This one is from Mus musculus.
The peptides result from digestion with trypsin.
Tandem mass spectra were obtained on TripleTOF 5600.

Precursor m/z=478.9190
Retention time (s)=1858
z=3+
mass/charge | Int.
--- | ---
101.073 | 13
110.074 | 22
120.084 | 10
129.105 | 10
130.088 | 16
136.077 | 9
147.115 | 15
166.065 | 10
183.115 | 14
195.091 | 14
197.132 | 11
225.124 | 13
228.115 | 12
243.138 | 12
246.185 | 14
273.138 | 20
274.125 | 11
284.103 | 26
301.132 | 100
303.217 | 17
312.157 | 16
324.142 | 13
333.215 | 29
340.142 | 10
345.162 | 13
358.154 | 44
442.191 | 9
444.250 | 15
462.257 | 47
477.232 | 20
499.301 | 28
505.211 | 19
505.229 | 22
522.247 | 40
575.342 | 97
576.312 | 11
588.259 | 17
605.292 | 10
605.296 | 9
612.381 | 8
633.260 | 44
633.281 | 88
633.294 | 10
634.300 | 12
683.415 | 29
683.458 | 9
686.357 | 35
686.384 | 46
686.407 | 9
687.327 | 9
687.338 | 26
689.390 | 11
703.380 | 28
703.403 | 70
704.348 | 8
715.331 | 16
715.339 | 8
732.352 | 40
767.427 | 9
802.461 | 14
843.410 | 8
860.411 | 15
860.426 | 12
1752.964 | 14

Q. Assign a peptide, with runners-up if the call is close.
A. YHGFQVQLESVK
P(correct): 0.99
Runners-up: nothing close

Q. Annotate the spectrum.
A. imm Q at 101.073; imm H at 110.074; imm F at 120.084; y_1-NH3 at 130.088; imm Y at 136.077; y_1 at 147.115; internal HG at 195.091; internal LE-H2O at 225.124; internal LE at 243.138; y_2 at 246.185; a_2 at 273.138; b_2 at 301.132; y_3 at 333.215; b_3-H2O at 340.142; b_3 at 358.154; y_4-H2O at 444.250; y_4 at 462.257; b_4 at 505.229; y_5 at 575.342; b_5 at 633.281; y_6-NH3 at 686.384; y_6 at 703.403; b_6-NH3 at 715.331; b_6 at 732.352; y_7 at 802.461; b_7 at 860.411